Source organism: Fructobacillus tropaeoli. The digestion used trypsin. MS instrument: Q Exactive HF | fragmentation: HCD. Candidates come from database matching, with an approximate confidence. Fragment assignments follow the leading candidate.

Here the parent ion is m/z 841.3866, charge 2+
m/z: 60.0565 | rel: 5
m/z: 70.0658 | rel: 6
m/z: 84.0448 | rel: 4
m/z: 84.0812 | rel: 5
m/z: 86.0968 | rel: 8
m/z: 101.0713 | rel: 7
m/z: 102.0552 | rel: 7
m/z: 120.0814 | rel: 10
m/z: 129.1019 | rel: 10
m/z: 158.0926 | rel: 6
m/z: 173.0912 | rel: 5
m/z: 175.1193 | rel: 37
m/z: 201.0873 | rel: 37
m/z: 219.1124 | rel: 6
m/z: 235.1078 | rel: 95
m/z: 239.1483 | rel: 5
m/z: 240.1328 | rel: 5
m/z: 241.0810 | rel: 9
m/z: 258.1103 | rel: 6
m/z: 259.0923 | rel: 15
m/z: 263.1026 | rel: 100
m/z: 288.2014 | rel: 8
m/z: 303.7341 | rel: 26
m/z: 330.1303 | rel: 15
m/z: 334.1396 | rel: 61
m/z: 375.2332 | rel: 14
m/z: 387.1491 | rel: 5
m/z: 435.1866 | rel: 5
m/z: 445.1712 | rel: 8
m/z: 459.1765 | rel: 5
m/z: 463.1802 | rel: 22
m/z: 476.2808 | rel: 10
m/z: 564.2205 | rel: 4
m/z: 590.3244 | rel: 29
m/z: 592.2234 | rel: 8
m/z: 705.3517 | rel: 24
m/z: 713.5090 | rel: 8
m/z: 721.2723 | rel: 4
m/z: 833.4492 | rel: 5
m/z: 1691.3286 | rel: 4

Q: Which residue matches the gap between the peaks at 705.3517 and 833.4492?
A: The gap equals 128.0975 and corresponds to lysine (K), which has a residue mass of 128.0950.

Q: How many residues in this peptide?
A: It contains 14 residues.

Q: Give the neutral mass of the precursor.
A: It is 1680.759 Da, since (m/z − 1.00728) × 2 gives that value.

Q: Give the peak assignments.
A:
- b2, 263.1026
- a2, 235.1078
- b3, 334.1396
- y1, 175.1193
- AE internal, 201.0873
- y5, 590.3244
- y6, 705.3517
- b4, 463.1802
- AEE internal, 330.1303
- EE internal, 259.0923
- y3, 375.2332
- immonium F, 120.0814
- y4, 476.2808
- EE-18 internal, 241.0810
- y2, 288.2014
- b4-18, 445.1712
- b5, 592.2234
- immonium L/I, 86.0968
- immonium Q, 101.0713
- immonium E, 102.0552
- FA internal, 219.1124
- EQ internal, 258.1103
- y1-17, 158.0926
- y7, 833.4492
- EEQ internal, 387.1491
- immonium K-17, 84.0812
- AE-28 internal, 173.0912
- a4, 435.1866
- b6, 721.2723
- immonium E-18, 84.0448

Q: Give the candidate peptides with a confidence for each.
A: DFAEEEQKDNTSLR [very strong]

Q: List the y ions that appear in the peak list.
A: y1, y2, y3, y4, y5, y6 and y7.

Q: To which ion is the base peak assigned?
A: The signal at m/z 263.1026 is annotated b2: the first 2 residues (DF), charge 1+.